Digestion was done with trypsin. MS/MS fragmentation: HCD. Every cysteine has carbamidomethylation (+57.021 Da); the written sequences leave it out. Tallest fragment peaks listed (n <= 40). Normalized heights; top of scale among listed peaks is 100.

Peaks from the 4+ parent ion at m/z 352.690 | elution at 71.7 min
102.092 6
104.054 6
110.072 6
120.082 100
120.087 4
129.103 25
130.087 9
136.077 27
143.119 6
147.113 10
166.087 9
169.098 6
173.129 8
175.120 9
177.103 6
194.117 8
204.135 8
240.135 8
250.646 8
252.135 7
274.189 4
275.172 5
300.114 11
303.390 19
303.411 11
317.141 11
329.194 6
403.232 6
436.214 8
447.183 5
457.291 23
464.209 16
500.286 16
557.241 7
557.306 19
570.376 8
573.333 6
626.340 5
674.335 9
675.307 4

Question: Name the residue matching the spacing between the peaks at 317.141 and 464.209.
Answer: The gap equals 147.068 and corresponds to phenylalanine (F), which has a residue mass of 147.068.

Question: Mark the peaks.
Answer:
immonium F: 120.082
y1-H2O: 129.103
y1-NH3: 130.087
immonium Y: 136.077
y1: 147.113
b2-NH3: 300.114
b2: 317.141
a3: 436.214
b3-NH3: 447.183
y4: 457.291
b3: 464.209
y5: 570.376
b5: 675.307

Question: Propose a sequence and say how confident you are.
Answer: CRFPNYIGRPK
How sure: 99%

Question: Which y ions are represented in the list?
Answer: y1, y4 and y5.

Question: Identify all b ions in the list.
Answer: b2, b3 and b5.

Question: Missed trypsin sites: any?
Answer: n = 1; after R2.